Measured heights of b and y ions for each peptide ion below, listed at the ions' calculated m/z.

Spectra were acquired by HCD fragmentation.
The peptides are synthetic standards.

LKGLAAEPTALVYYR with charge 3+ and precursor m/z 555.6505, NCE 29
175.119 <9.2%> [y1]
242.186 <7.8%> [b2]
251.126 <1.3%> [y3++]
299.208 <2.6%> [b3]
300.661 <4.4%> [y4++]
338.182 <16.4%> [y2]
342.208 <2.8%> [b7++]
357.203 <2.7%> [y5++]
390.734 <4.0%> [b8++]
412.292 <2.3%> [b4]
476.777 <4.1%> [b10++]
483.329 <5.2%> [b5]
491.771 <31.8%> [y8++]
501.246 <92.5%> [y3]
533.319 <3.0%> [b11++]
554.366 <12.8%> [b6]
556.293 <7.4%> [y9++]
600.314 <100.0%> [y4]
683.409 <36.2%> [b7]
713.398 <59.0%> [y5]
776.430 <1.5%> [y14++]
784.435 <42.5%> [y6]
881.509 <8.6%> [b9]
885.483 <19.3%> [y7]
952.546 <31.5%> [b10]
982.536 <22.2%> [y8]
1065.630 <15.6%> [b11]

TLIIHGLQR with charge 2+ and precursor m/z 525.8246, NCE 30
175.119 <9.4%> [y1]
215.139 <80.2%> [b2]
303.178 <1.6%> [y2]
305.675 <47.7%> [y5++]
328.223 <42.0%> [b3]
362.217 <32.0%> [y6++]
416.262 <3.6%> [y3]
418.759 <51.2%> [y7++]
441.307 <4.5%> [b4]
473.283 <57.8%> [y4]
475.301 <11.0%> [y8++]
578.366 <6.2%> [b5]
610.342 <100.0%> [y5]
635.388 <0.9%> [b6]
723.426 <79.5%> [y6]
836.510 <59.2%> [y7]
876.530 <1.4%> [b8]

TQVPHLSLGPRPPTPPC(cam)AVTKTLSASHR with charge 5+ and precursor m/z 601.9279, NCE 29
175.119 <27.8%> [y1]
200.109 <4.6%> [y3++]
230.114 <77.1%> [b2]
282.150 <8.7%> [b5++]
329.182 <19.6%> [b3]
334.189 <3.5%> [y9+++]
367.212 <4.2%> [y10+++]
386.209 <6.0%> [y7++]
399.210 <9.1%> [y3]
470.247 <12.8%> [y4]
476.586 <7.2%> [y13+++]
494.612 <10.9%> [b14+++]
500.780 <14.1%> [y9++]
508.937 <94.6%> [y14+++]
550.315 <23.6%> [y10++]
557.279 <28.0%> [y5]
563.294 <9.3%> [b5]
585.833 <28.0%> [y11++]
636.337 <6.3%> [b18+++]
665.848 <38.5%> [y12++]
670.363 <100.0%> [y6]
676.378 <9.8%> [b6]
691.706 <6.6%> [y19+++]
703.042 <6.7%> [b20+++]
710.713 <10.7%> [y20+++]
714.375 <90.4%> [y13++]
741.415 <98.8%> [b14++]
762.901 <17.4%> [y14++]
763.410 <17.6%> [b7]
771.411 <24.5%> [y7]
777.418 <17.7%> [y22+++]
815.113 <10.3%> [y23+++]

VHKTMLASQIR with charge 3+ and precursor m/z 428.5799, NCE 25
175.119 <9.6%> [y1]
208.634 <0.8%> [y3++]
237.135 <19.5%> [b2]
252.150 <6.4%> [y4++]
287.669 <5.2%> [y5++]
288.203 <12.1%> [y2]
299.163 <1.4%> [b5++]
344.211 <2.7%> [y6++]
355.705 <17.7%> [b6++]
365.230 <2.2%> [b3]
391.223 <9.9%> [b7++]
416.262 <19.5%> [y3]
434.739 <1.5%> [b8++]
466.277 <3.6%> [b4]
498.768 <2.0%> [b9++]
503.294 <88.9%> [y4]
524.303 <22.9%> [y9++]
574.331 <100.0%> [y5]
592.832 <36.3%> [y10++]
597.318 <16.4%> [b5]
687.415 <17.2%> [y6]
710.402 <14.0%> [b6]
781.439 <3.3%> [b7]
818.455 <3.5%> [y7]
919.503 <7.5%> [y8]

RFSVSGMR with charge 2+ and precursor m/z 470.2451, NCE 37
175.119 <100.0%> [y1]
363.181 <3.4%> [y3]
391.209 <8.6%> [b3]
450.213 <9.2%> [y4]
490.277 <8.2%> [b4]
549.281 <10.2%> [y5]
577.309 <5.7%> [b5]
634.331 <51.0%> [b6]
636.313 <39.1%> [y6]
765.371 <16.9%> [b7]
783.382 <48.6%> [y7]

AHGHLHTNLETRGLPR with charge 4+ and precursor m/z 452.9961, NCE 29
175.119 <15.9%> [y1]
209.103 <49.2%> [b2]
266.125 <8.4%> [b3]
272.172 <7.6%> [y2]
327.167 <10.2%> [b6++]
350.217 <79.0%> [y6++]
403.184 <9.0%> [b4]
414.738 <4.6%> [y7++]
431.906 <55.5%> [y11+++]
434.712 <5.6%> [b8++]
442.277 <6.4%> [y4]
469.600 <9.4%> [y12+++]
471.280 <9.2%> [y8++]
491.254 <8.7%> [b9++]
515.287 <9.1%> [y13+++]
516.268 <11.7%> [b5]
528.301 <47.9%> [y9++]
534.294 <100.0%> [y14+++]
555.776 <9.4%> [b10++]
578.825 <88.4%> [y10++]
579.980 <12.1%> [y15+++]
606.299 <13.8%> [b11++]
647.355 <47.9%> [y11++]
703.897 <30.4%> [y12++]

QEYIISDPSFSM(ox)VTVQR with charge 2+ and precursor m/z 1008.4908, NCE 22
175.119 <8.5%> [y1]
258.108 <15.6%> [b2]
303.178 <17.5%> [y2]
402.246 <8.8%> [y3]
421.172 <35.4%> [b3]
503.294 <15.8%> [y4]
534.256 <50.5%> [b4]
584.295 <4.3%> [y10++]
641.808 <1.4%> [y11++]
647.340 <37.7%> [b5]
685.324 <1.3%> [y12++]
734.372 <10.8%> [b6]
741.867 <5.8%> [y13++]
749.397 <3.3%> [y6]
798.409 <2.9%> [y14++]
836.429 <14.9%> [y7]
849.399 <42.9%> [b7]
879.940 <9.4%> [y15++]
944.461 <0.9%> [y16++]
946.452 <1.1%> [b8]
983.498 <5.4%> [y8]
1033.484 <1.3%> [b9]
1070.530 <3.8%> [y9]
1167.583 <100.0%> [y10]
1180.552 <3.1%> [b10]
1267.584 <0.9%> [b11]
1282.610 <24.0%> [y11]
1369.642 <58.2%> [y12]
1414.620 <1.1%> [b12]
1482.726 <28.6%> [y13]
1513.688 <2.9%> [b13]
1595.810 <6.5%> [y14]
1614.736 <1.3%> [b14]
1758.873 <2.1%> [y15]
1841.863 <0.7%> [b16]

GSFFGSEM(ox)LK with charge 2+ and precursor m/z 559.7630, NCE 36
145.061 <6.8%> [b2]
147.113 <11.7%> [y1]
260.197 <12.4%> [y2]
292.129 <7.9%> [b3]
407.232 <14.4%> [y3]
414.202 <2.0%> [y7++]
536.275 <5.7%> [y4]
623.307 <14.5%> [y5]
680.328 <100.0%> [y6]
827.397 <44.3%> [y7]
974.465 <1.8%> [y8]

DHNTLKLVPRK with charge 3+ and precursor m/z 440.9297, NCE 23
147.113 <100.0%> [y1]
253.093 <24.4%> [b2]
306.713 <12.5%> [y5++]
370.761 <22.0%> [y6++]
400.267 <75.3%> [y3]
411.727 <30.3%> [b7++]
461.261 <41.4%> [b8++]
499.335 <36.5%> [y4]
534.848 <52.5%> [y9++]
581.268 <32.7%> [b5]
612.419 <52.1%> [y5]
709.363 <16.4%> [b6]

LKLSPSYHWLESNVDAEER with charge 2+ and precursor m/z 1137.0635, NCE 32
175.119 <35.8%> [y1]
242.186 <19.4%> [b2]
304.162 <43.1%> [y2]
442.302 <11.8%> [b4]
504.241 <99.0%> [y4]
619.268 <18.7%> [y5]
742.842 <19.5%> [y12++]
916.416 <55.6%> [y15++]
919.412 <43.0%> [y8]
926.509 <23.3%> [b8]
959.932 <46.6%> [y16++]
1016.474 <21.9%> [y17++]
1048.454 <45.7%> [y9]
1080.521 <14.9%> [y18++]
1112.589 <18.5%> [b9]
1161.538 <91.5%> [y10]
1347.618 <100.0%> [y11]
1484.676 <67.0%> [y12]
1647.740 <17.6%> [y13]
1831.825 <30.1%> [y15]
1918.857 <9.2%> [y16]

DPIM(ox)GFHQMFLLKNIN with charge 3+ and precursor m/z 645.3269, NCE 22
133.061 <100.0%> [y1]
213.087 <21.0%> [b2]
246.145 <22.9%> [y2]
326.171 <32.8%> [b3]
357.729 <8.2%> [y6++]
471.711 <56.0%> [b8++]
473.206 <13.1%> [b4]
488.283 <20.5%> [y4]
537.231 <50.4%> [b9++]
560.813 <24.5%> [y9++]
601.367 <43.8%> [y5]
610.765 <61.9%> [b10++]
629.342 <20.8%> [y10++]
667.307 <61.7%> [b11++]
677.296 <11.1%> [b6]
702.876 <10.1%> [y11++]
714.451 <41.8%> [y6]
723.849 <20.7%> [b12++]
731.387 <41.3%> [y12++]
804.905 <96.2%> [y13++]
844.918 <33.8%> [b14++]
901.460 <71.7%> [b15++]
992.560 <11.2%> [y8]

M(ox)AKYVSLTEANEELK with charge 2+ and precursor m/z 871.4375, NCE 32
147.113 <43.6%> [y1]
219.080 <79.7%> [b2]
260.197 <56.1%> [y2]
347.175 <56.4%> [b3]
389.239 <20.3%> [y3]
510.238 <55.4%> [b4]
518.282 <19.2%> [y4]
609.307 <43.1%> [b5]
632.325 <16.5%> [y5]
696.339 <13.0%> [b6]
703.362 <44.2%> [y6]
762.401 <16.7%> [y13++]
832.405 <30.9%> [y7]
933.452 <38.9%> [y8]
1046.536 <33.7%> [y9]
1133.568 <100.0%> [y10]
1232.637 <51.6%> [y11]
1395.700 <48.2%> [y12]